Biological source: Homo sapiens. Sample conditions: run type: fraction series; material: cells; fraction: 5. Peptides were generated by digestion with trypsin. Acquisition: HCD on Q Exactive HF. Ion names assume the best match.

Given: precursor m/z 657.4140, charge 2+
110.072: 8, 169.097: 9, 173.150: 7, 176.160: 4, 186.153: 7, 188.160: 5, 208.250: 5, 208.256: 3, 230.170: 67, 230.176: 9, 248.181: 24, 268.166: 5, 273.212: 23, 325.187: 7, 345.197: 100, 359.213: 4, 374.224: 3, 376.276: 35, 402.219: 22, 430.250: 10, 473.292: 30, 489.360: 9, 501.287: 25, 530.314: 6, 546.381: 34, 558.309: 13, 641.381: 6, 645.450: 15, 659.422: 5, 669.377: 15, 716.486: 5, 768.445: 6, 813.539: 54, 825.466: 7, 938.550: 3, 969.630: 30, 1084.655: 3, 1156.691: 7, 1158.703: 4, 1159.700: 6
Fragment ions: 169.097 internal PA, 230.170 intact tag, 268.166 internal VPA, 325.187 internal GVPA, 345.197 b1, 374.224 a2, 376.276 y1, 402.219 b2, 473.292 a3, 489.360 y2, 501.287 b3, 546.381 y3, 641.381 a5, 645.450 y4, 669.377 b5, 716.486 y5, 768.445 b6, 813.539 y6, 825.466 b7, 938.550 b8, 969.630 y8
Potential peptides:
* (tmt)-N(deam)GVPAVGLK(tmt) (0.99)
Elemental formula: C54[13C]8H106N12[15N]2O16; Theoretical neutral mass: 1312.8120 Da; Precursor error: +1.1 ppm; Bond coverage: 8 of 8; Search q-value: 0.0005; Taxon: Homo sapiens